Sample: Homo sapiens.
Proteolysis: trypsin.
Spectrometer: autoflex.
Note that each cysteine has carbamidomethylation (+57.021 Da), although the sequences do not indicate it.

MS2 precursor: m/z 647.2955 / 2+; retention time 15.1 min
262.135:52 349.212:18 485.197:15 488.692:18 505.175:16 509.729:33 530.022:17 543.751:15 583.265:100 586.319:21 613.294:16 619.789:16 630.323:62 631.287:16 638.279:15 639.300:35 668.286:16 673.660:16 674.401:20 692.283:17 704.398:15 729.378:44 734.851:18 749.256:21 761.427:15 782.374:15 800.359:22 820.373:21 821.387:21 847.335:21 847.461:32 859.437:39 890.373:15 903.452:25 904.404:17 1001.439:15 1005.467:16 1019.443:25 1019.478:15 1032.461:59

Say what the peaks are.
262.135  y2
509.729  y8^2
583.265  y9^2
613.294  y5-NH3
630.323  y5
638.279  precursor-H2O^2
729.378  y6
820.373  b7
1001.439  y8-NH3
1032.461  b9

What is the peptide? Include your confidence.
GAFCEVRPDDK (prob. 0.99)